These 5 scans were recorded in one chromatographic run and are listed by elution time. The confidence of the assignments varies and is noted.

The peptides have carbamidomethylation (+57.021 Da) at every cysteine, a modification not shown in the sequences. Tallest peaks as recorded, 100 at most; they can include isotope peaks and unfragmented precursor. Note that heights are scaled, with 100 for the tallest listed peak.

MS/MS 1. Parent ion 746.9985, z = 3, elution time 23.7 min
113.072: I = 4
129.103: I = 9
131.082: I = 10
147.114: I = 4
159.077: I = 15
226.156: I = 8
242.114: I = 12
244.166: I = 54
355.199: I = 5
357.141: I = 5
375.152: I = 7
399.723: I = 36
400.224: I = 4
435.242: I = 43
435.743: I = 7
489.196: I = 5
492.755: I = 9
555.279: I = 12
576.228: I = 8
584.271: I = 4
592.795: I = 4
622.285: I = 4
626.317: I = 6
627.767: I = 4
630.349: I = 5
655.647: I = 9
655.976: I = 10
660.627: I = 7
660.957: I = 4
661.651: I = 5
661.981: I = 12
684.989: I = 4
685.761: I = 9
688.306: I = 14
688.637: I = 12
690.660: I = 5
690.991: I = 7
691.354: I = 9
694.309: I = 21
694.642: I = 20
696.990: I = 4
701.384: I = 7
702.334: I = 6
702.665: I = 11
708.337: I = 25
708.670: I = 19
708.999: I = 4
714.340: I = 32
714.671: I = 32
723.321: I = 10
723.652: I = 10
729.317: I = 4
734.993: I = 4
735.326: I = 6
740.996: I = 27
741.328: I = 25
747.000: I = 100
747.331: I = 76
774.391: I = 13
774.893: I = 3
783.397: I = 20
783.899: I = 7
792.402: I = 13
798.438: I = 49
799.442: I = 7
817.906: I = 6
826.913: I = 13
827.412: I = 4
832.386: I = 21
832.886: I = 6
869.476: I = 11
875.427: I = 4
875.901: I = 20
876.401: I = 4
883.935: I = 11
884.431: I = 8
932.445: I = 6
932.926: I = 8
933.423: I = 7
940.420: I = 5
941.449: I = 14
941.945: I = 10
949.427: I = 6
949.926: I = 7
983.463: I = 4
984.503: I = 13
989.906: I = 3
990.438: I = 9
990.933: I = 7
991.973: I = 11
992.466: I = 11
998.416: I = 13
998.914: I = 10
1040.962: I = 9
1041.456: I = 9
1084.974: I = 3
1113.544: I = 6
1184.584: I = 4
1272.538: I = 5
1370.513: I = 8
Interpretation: ASTDNSPSS(ph)KAEDAPAKEEPK
Probability correct: 0.95
PTMs: phosphorylation on S9 | Molecular formula: C88H144N25O41P | Monoisotopic mass: 2237.9689 Da | From protein: Neuromodulin (GAP43, P17677) | Protein positions: 146-166 | Organism: Homo sapiens
Identified fragments: 129.103 is y(1)-H2O, 131.082 is a(2), 147.114 is y(1), 159.077 is b(2), 226.156 is y(2)-H2O, 242.114 is b(3)-H2O, 244.166 is y(2), 355.199 is y(3)-H2O, 357.141 is b(4)-H2O, 375.152 is b(4), 399.723 is y(7)^2, 400.224 is y(7)^2 13C, 435.242 is y(8)^2, 435.743 is y(8)^2 13C, 489.196 is b(5), 492.755 is y(9)^2, 555.279 is internal-PAKEE, 576.228 is b(6), 592.795 is y(11)^2, 630.349 is y(5), 660.627 is y(18)^3, 660.957 is y(18)^3 13C, 685.761 is b(13)^2, 691.354 is y(13)-H3PO4^2, 694.309 is y(19)^3, 694.642 is y(19)^3 13C, 701.384 is y(6), 714.340 is precursor-H3PO4^3, 714.671 is precursor-H3PO4^3 13C, 723.321 is y(20)^3, 723.652 is y(20)^3 13C, 740.996 is precursor-H2O^3, 741.328 is precursor-H2O^3 13C, 747.000 is precursor^3, 747.331 is precursor^3 13C, 783.397 is y(15)-H3PO4^2, 783.899 is y(15)-H3PO4^2 13C, 798.438 is y(7), 799.442 is y(7) 13C, 826.913 is y(16)-H3PO4^2, 827.412 is y(16)-H3PO4^2 13C, 832.386 is y(15)^2, 832.886 is y(15)^2 13C, 869.476 is y(8), 875.901 is y(16)^2, 876.401 is y(16)^2 13C, 883.935 is y(17)-H3PO4^2, 884.431 is y(17)-H3PO4^2 13C, 932.926 is y(17)^2, 933.423 is y(17)^2 13C, 941.449 is y(18)-H3PO4^2, 941.945 is y(18)-H3PO4^2 13C, 949.427 is b(19)-H3PO4^2, 949.926 is b(19)-H3PO4^2 13C, 984.503 is y(9), 989.906 is b(19)-NH3^2, 990.438 is y(18)^2, 990.933 is y(18)^2 13C, 991.973 is y(19)-H3PO4^2, 992.466 is y(19)-H3PO4^2 13C, 998.416 is b(19)^2, 998.914 is b(19)^2 13C, 1040.962 is y(19)^2, 1041.456 is y(19)^2 13C, 1113.544 is y(10), 1184.584 is y(11), 1272.538 is b(13)-H3PO4, 1370.513 is b(13)

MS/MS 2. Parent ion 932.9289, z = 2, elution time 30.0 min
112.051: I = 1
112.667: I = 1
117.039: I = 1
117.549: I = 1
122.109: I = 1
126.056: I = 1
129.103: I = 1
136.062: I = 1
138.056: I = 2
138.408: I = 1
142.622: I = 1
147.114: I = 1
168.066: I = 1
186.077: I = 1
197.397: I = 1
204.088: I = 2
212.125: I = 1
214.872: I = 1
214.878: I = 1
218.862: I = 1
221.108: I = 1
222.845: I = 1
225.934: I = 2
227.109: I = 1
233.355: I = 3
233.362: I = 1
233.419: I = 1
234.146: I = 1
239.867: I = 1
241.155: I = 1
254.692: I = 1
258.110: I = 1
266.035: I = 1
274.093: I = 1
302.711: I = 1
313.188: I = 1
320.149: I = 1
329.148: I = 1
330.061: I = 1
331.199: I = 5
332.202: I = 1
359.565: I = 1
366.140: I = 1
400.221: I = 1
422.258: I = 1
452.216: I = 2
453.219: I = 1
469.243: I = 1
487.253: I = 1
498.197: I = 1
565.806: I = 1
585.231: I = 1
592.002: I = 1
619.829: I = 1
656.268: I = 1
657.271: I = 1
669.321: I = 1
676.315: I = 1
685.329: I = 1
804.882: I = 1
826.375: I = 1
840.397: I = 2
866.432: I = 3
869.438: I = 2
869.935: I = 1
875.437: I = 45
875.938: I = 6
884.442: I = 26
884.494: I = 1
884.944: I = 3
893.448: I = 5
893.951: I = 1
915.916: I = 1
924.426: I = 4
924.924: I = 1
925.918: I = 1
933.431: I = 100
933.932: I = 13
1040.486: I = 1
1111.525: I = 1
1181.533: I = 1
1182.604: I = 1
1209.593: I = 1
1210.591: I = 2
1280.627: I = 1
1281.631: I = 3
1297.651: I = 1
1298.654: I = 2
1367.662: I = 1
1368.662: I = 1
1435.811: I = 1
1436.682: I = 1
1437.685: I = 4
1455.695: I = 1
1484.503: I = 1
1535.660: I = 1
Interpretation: GEAAAERPGEAAVASS(ph)PSK
Probability correct: 0.90
PTMs: phosphorylation on S16 | Molecular formula: C73H122N23O32P | Monoisotopic mass: 1863.8364 Da | From protein: Myristoylated alanine-rich C-kinase substrate (MARCKS, P29966) | Protein positions: 12-30 | Organism: Homo sapiens
Identified fragments: 129.103 is y(1)-H2O, 147.114 is y(1), 234.146 is y(2), 258.110 is b(3), 313.188 is y(3)-H2O, 329.148 is b(4), 331.199 is y(3), 332.202 is y(3) 13C, 400.221 is y(4)-H3PO4, 487.253 is y(5)-H3PO4, 498.197 is y(4), 585.231 is y(5), 619.829 is y(13)-H3PO4^2, 656.268 is y(6), 657.271 is y(6) 13C, 685.329 is b(7), 826.375 is y(8), 1209.593 is b(13), 1280.627 is b(14), 1367.662 is b(15), 1436.682 is b(16)-H3PO4

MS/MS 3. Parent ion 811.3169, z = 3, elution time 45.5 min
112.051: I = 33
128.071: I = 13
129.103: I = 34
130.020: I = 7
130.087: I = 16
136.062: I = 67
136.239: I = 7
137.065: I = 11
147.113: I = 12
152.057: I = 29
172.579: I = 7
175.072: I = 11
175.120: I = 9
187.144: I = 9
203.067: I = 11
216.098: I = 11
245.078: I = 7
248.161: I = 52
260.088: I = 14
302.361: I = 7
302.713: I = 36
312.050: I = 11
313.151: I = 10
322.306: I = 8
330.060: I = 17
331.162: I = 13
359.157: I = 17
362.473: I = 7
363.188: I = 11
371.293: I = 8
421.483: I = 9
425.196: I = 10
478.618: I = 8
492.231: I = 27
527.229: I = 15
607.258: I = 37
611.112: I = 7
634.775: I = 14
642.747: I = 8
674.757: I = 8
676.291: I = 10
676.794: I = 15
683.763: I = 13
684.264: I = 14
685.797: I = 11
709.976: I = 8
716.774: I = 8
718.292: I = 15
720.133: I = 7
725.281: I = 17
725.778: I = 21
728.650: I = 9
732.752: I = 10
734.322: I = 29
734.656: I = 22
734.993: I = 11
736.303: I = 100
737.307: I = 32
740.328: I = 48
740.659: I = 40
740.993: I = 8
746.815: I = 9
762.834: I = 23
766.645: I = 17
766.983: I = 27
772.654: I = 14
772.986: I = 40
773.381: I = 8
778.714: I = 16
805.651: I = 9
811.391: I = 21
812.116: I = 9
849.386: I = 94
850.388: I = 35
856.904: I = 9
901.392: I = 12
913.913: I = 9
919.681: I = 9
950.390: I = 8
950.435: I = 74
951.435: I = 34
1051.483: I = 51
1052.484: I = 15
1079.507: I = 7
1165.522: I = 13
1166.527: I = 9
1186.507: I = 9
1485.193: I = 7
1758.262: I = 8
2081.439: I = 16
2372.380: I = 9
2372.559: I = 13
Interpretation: SDGVKES(ph)SES(ph)TNTTIEDEDTK
Probability correct: 0.50
Alternatives: SDGVKESS(ph)ES(ph)TNTTIEDEDTK (0.35); SDGVKES(ph)SEST(ph)NTTIEDEDTK (0.05)
The fragments leave the site open.
From protein: Calcium/calmodulin-dependent protein kinase type II subunit alpha (CAMK2A, Q9UQM7) | Protein positions: 324-344 | Organism: Homo sapiens
Identified fragments under the best match: 129.103 is y(1)-H2O, 130.087 is y(1)-NH3, 147.113 is y(1), 175.072 is a(2), 203.067 is b(2), 216.098 is internal-TN, 245.078 is internal-ED, 248.161 is y(2), 260.088 is b(3), 331.162 is a(4), 359.157 is b(4), 363.188 is y(3), 425.196 is y(7)^2, 492.231 is y(4), 607.258 is y(5), 718.292 is y(6)-H2O, 732.752 is b(13)-H2O^2, 736.303 is y(6), 737.307 is y(6) 13C, 849.386 is y(7), 850.388 is y(7) 13C, 901.392 is b(9)-H3PO4, 950.435 is y(8), 951.435 is y(8) 13C, 1051.483 is y(9), 1052.484 is y(9) 13C, 1165.522 is y(10), 1166.527 is y(10) 13C

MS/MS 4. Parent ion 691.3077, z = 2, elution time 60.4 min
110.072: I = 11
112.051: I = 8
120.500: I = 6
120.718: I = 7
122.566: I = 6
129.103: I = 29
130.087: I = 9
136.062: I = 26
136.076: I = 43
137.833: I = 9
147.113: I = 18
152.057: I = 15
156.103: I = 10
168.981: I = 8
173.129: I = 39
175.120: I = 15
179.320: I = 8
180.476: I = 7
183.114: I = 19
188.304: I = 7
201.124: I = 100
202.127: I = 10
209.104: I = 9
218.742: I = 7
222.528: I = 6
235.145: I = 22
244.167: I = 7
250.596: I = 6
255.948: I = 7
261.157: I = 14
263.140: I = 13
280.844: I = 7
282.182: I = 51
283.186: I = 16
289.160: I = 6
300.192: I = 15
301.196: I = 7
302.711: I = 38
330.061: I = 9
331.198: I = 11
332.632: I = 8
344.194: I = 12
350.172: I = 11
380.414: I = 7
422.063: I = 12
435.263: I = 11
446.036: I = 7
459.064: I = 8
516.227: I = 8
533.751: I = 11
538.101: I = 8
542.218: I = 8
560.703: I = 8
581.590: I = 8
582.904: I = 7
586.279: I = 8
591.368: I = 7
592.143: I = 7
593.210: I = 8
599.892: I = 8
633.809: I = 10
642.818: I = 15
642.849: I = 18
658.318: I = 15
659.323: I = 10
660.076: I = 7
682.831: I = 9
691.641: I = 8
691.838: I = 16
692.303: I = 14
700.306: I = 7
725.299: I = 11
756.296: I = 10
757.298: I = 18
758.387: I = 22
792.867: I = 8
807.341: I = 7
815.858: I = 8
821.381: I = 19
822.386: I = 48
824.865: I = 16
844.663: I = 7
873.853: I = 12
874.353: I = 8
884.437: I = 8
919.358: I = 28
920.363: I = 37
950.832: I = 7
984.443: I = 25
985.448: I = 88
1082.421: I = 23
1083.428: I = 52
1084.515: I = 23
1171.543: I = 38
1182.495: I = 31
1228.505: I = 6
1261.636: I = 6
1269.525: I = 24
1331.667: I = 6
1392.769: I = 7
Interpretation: ISVYYNEAT(ph)GGK
Probability correct: 0.99
PTMs: phosphorylation on T9 | Molecular formula: C58H89N14O23P | Monoisotopic mass: 1380.5963 Da | From protein: Tubulin beta chain (TUBB, P07437) | Protein positions: 47-58 | Organism: Homo sapiens
Identified fragments: 129.103 is y(1)-H2O, 130.087 is y(1)-NH3, 136.076 is imm. Y, 147.113 is y(1), 173.129 is a(2), 183.114 is b(2)-H2O, 201.124 is b(2), 202.127 is b(2) 13C, 261.157 is y(3), 282.182 is b(3)-H2O, 283.186 is b(3)-H2O 13C, 300.192 is b(3), 301.196 is b(3) 13C, 344.194 is y(4)-H3PO4, 350.172 is internal-SVY, 658.318 is y(7)-H3PO4, 659.323 is y(7)-H3PO4 13C, 756.296 is y(7), 821.381 is y(8)-H3PO4, 919.358 is y(8), 984.443 is y(9)-H3PO4, 1082.421 is y(9)

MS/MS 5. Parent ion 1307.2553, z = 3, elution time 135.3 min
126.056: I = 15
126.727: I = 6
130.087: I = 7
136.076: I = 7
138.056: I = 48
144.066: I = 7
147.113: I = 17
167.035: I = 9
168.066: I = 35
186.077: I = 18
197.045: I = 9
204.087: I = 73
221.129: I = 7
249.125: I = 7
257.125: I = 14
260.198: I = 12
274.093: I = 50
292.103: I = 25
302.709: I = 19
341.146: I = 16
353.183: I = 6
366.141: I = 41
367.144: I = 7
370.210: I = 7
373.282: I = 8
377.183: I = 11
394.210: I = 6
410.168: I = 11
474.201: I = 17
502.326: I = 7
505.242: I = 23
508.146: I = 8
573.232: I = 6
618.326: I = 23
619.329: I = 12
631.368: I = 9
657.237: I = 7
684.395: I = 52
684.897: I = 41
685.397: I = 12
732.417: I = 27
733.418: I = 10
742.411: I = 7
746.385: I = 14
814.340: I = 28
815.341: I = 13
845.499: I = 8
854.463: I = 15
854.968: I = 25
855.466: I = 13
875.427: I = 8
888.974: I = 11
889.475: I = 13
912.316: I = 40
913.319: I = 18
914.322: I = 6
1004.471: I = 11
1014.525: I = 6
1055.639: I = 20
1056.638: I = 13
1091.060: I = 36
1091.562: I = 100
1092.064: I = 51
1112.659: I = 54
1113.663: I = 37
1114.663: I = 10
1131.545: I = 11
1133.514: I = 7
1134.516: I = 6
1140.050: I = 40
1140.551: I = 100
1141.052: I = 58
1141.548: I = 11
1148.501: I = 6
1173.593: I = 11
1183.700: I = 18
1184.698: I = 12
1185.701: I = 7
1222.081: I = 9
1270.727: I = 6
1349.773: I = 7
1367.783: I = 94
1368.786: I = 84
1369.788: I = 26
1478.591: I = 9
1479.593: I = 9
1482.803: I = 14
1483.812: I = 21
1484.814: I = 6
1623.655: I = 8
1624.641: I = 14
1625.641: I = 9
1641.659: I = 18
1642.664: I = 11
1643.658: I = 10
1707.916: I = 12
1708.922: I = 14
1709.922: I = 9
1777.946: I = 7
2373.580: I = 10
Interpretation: TFQQIQEEEDDDYPGSYS(ph)PQDPSAGPLLTEELIK
Probability correct: 0.95
PTMs: phosphorylation on S18 | Molecular formula: C168H252N39O67P | Monoisotopic mass: 3918.7248 Da | From protein: Regulation of nuclear pre-mRNA domain-containing protein 1B (RPRD1B, Q9NQG5) | Protein positions: 149-182 | Organism: Homo sapiens
Identified fragments: 130.087 is y(1)-NH3, 136.076 is imm. Y, 147.113 is y(1), 221.129 is a(2), 249.125 is b(2), 257.125 is internal-QQ, 260.198 is y(2), 341.146 is internal-PQD, 370.210 is internal-QQI, 373.282 is y(3), 377.183 is b(3), 502.326 is y(4), 505.242 is b(4), 508.146 is internal-S(ph)PQD, 618.326 is b(5), 619.329 is b(5) 13C, 631.368 is y(5), 684.395 is y(13)^2, 684.897 is y(13)^2 13C, 685.397 is y(13)^2 13C2, 732.417 is y(6), 733.418 is y(6) 13C, 746.385 is b(6), 845.499 is y(7), 854.463 is y(16)^2, 854.968 is y(16)^2 13C, 855.466 is y(16)^2 13C2, 875.427 is b(7), 888.974 is y(17)-H3PO4^2, 889.475 is y(17)-H3PO4^2 13C, 1004.471 is b(8), 1055.639 is y(9), 1056.638 is y(9) 13C, 1091.060 is y(21)-H3PO4^2, 1112.659 is y(10), 1113.663 is y(10) 13C, 1114.663 is y(10) 13C2, 1131.545 is y(21)-NH3^2, 1133.514 is b(9), 1134.516 is b(9) 13C, 1140.050 is y(21)^2, 1140.551 is y(21)^2 13C, 1141.052 is y(21)^2 13C2, 1141.548 is y(21)^2 13C3, 1183.700 is y(11), 1184.698 is y(11) 13C, 1185.701 is y(11) 13C2, 1270.727 is y(12), 1349.773 is y(13)-H2O, 1367.783 is y(13), 1368.786 is y(13) 13C, 1369.788 is y(13) 13C2, 1478.591 is b(12), 1479.593 is b(12) 13C, 1482.803 is y(14), 1483.812 is y(14) 13C, 1484.814 is y(14) 13C2, 1623.655 is b(13)-H2O, 1624.641 is b(13)-NH3, 1625.641 is b(13)-NH3 13C, 1641.659 is b(13), 1642.664 is b(13) 13C, 1643.658 is b(13) 13C2, 1707.916 is y(16), 1708.922 is y(16) 13C, 1709.922 is y(16) 13C2

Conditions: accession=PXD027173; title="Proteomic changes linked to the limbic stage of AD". Species of origin: Homo sapiens. The sample: material: brain tissue, perirhinal cortex; clinical group: Alzheimer's disease (Braak stage III-IV); extract: Fe(III)-IMAC phosphopeptide enrichment. The protein sample was treated with trypsin for digestion. Fragmentation by HCD; spectra measured on Q Exactive HF.